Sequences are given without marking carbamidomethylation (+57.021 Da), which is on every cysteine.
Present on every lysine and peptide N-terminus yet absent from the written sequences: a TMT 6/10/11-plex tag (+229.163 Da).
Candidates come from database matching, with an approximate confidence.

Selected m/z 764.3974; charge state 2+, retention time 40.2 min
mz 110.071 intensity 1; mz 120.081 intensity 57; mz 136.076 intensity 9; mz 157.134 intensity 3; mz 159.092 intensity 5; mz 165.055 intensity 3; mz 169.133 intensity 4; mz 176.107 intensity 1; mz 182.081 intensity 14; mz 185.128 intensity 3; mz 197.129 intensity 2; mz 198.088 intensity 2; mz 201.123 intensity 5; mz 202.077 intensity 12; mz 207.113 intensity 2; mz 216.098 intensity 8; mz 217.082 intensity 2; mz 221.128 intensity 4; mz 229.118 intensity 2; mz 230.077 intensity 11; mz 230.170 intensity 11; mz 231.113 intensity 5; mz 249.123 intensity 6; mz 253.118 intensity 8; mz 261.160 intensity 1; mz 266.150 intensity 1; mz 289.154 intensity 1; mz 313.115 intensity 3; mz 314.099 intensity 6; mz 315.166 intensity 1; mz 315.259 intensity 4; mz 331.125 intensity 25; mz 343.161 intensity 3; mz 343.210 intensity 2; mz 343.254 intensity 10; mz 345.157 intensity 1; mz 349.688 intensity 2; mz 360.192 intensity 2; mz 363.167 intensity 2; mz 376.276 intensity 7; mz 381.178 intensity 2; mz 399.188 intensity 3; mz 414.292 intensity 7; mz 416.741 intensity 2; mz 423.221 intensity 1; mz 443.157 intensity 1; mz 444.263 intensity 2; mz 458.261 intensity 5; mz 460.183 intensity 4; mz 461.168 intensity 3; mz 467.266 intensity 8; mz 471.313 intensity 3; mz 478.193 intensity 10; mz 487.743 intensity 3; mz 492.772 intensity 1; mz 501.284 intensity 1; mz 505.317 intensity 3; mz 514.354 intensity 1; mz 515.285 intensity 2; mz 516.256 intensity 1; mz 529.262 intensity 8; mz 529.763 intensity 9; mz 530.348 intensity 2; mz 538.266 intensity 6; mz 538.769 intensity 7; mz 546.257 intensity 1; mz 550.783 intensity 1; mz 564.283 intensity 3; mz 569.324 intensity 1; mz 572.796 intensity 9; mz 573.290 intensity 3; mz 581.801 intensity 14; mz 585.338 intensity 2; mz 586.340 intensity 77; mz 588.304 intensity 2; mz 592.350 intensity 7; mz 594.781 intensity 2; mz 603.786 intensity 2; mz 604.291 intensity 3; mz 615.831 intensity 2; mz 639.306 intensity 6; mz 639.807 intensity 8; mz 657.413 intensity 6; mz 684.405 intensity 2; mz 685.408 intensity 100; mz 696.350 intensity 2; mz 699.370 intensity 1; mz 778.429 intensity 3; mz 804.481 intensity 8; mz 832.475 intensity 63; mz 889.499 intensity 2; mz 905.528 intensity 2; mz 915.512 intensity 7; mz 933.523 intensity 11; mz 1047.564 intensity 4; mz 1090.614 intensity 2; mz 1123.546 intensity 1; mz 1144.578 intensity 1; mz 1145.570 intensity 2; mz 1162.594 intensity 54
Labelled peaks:
120.081  immonium F
136.076  immonium Y
157.134  internal IA-CO
182.081  y1
185.128  internal IA
198.088  internal TN-H2O
201.123  internal DI-CO
216.098  internal TN
221.128  internal FT-CO
229.118  internal DI
230.077  internal ND
230.170  whole tag
231.113  internal FT-H2O
249.123  internal FT
253.118  y2
313.115  internal TND-H2O
315.259  a1
331.125  internal TND
343.161  internal NDI
343.254  b1
345.157  internal FTN-H2O
363.167  internal FTN
414.292  b2
471.313  b3
478.193  internal FTND
586.340  b4
657.413  a5
685.408  b5
804.481  a6
832.475  b6
905.528  a7
915.512  b7-H2O
933.523  b7
1047.564  b8
1144.578  b9-H2O
1145.570  b9-NH3
1162.594  b9
Assignment: IAGDVFTNDIAY
Confidence in the match: 99%
Modifications: only the fixed ones
Chemical formula: C67[13C]4H107N14[15N]O22
Calculated monoisotopic mass: 1526.7820 Da
Error: -1.1 ppm
Matched intensity: 72%
Measured neutral mass: 1526.780 Da

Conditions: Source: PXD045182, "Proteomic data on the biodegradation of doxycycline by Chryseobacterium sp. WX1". Derived from Chryseobacterium sp. P567. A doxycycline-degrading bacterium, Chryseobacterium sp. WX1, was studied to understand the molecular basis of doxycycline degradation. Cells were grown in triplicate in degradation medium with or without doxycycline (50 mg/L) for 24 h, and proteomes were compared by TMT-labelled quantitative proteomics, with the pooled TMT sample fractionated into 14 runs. Conditions of this sample: strain: WX1; material: cells; time: 24 h; medium: doxycycline degradation medium. The peptides result from digestion with trypsin. Fragmentation: HCD; instrument: Orbitrap Exploris 480.